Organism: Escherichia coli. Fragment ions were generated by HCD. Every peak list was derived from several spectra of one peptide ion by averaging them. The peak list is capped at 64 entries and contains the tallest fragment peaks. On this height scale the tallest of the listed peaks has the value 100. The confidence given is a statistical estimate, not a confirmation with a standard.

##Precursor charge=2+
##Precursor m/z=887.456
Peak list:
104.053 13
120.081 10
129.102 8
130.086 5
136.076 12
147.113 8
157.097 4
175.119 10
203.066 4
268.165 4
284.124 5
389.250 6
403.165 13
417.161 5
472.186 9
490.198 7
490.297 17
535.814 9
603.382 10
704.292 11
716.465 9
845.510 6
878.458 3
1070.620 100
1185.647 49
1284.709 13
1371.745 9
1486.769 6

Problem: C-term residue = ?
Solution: Arginine (R).

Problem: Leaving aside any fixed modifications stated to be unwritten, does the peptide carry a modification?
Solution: No, nothing to report.

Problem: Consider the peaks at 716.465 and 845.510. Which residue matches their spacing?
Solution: The peaks are 129.045 apart, matching glutamate (E) with residue mass 129.043.

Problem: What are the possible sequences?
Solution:
#1 VGMDSVDPQELITTLR (prob. 0.99)

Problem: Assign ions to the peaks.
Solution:
imm M	104.05
a2	129.10
b2	157.10
y1	175.12
DS internal	203.07
y3	389.25
b4	403.17
DSVD internal	417.16
b5-H2O	472.19
b5	490.20
y4	490.30
y9(2+)	535.81
y5	603.38
b7	704.29
y6	716.47
y7	845.51
p-H2O(2+)	878.46
y9	1070.62
y10	1185.65
y11	1284.71
y12	1371.75

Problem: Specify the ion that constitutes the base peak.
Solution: The peak at m/z 1070.620 belongs to y9, i.e. the last 9 residues (PQELITTLR), charge 1+.

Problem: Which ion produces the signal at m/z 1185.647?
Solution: At m/z 1185.647: y10, corresponding to the last 10 residues (DPQELITTLR), charge 1+.

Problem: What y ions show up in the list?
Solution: y1, y3, y4, y5, y6, y7, y9, y10, y11 and y12.